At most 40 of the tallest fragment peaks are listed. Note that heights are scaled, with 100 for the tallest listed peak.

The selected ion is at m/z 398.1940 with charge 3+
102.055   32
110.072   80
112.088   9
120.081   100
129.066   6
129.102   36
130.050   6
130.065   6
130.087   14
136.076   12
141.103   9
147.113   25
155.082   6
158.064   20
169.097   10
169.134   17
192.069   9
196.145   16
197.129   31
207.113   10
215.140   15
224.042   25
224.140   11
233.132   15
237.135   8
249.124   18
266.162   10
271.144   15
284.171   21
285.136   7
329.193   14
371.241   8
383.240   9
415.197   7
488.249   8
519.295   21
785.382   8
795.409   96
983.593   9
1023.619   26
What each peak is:
y1: 147.113
y2: 284.171
y3: 383.240
y7: 785.382
y1-H2O: 129.102
y1-NH3: 130.087
y2-H2O: 266.162
b2-CH4SO: 197.129
b5-CH4SO: 488.249
a2: 233.132
imm. E: 102.055
imm. H: 110.072
imm. F: 120.081
Best hit: M[+15.9949]LFSGEEVHK (probable)
PTMs: oxidation on M1 | Molecular formula: C52H81N13O17S | Matched intensity: 48% | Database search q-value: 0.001 | From protein: Uncharacterized ABC transporter ATP-binding protein YkpA (ykpA, O31716) | Residues: 426-435 | Protein's organism: Bacillus subtilis | Neutral mass: 1191.560 Da

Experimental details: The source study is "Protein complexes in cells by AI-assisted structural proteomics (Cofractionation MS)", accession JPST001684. In terms of species, the sample is from Bacillus subtilis subsp. subtilis str. 168. Sample details: strain: 168. Cleavage enzyme: trypsin. Data were collected on Q Exactive.